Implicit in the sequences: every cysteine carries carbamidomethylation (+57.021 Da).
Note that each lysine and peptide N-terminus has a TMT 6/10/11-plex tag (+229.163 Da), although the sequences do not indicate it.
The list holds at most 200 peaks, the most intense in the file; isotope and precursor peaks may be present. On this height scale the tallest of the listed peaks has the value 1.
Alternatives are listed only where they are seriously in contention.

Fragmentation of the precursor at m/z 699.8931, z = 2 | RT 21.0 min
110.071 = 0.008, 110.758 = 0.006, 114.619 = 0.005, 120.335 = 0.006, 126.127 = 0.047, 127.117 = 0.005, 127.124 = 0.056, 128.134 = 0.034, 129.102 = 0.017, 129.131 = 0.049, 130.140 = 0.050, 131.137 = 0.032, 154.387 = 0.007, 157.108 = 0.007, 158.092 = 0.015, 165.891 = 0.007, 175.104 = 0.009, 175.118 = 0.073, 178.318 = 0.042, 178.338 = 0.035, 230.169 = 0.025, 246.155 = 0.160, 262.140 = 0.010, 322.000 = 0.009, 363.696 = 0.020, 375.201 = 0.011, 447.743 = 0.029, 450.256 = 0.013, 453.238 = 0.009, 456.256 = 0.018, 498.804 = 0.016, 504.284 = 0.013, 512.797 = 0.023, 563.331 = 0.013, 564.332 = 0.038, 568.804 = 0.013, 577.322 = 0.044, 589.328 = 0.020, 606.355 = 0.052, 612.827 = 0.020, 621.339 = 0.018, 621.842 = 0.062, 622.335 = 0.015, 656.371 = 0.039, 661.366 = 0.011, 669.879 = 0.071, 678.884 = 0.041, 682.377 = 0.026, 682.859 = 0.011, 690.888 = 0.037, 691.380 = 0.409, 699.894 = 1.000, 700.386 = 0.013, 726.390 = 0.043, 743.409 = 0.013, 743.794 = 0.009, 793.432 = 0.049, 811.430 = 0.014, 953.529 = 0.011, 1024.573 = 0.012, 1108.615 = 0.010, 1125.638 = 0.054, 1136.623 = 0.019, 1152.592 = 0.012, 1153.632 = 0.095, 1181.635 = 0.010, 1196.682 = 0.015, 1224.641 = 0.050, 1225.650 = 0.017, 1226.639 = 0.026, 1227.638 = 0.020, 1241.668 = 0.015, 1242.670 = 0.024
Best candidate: GYRHPALEAR, probability 0.99
Calculated monoisotopic mass: 1397.7731 Da; Error: -1.0 ppm; Bond coverage: 7 of 9; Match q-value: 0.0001; Taxon: Homo sapiens; Residues whose order the peaks leave open: G1-Y2, P5-A6
What each peak is: imm(H) = 110.071 | reporter ion = 126.127 | reporter ion = 127.124 | reporter ion = 128.134 | reporter ion = 129.131 | reporter ion = 130.140 | reporter ion = 131.137 | y1-H2O = 157.108 | y1-NH3 = 158.092 | y1 = 175.118 | whole tag = 230.169 | y2 = 246.155 | y3 = 375.201 | b6-NH3++ = 447.743 | b2 = 450.256 | b6++ = 456.256 | b7-NH3++ = 504.284 | b7++ = 512.797 | b8-NH3++ = 568.804 | b8++ = 577.322 | b3-NH3 = 589.328 | b3 = 606.355 | b9++ = 612.827 | y6 = 656.371 | precursor-H2O++ = 690.888 | precursor-NH3++ = 691.380 | precursor++ = 699.894 | b4-NH3 = 726.390 | b4 = 743.409 | y7 = 793.432 | b7 = 1024.573 | a8 = 1125.638 | b8-NH3 = 1136.623 | b8 = 1153.632

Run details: The sample analysed here came from Homo sapiens. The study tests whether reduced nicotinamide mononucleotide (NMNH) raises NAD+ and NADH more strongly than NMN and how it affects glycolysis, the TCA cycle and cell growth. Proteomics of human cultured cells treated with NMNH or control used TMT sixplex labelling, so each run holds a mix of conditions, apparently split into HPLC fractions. The sample: material: cultured cells. Digestion protease: trypsin. MS/MS on Orbitrap Fusion Lumos, fragmentation by HCD.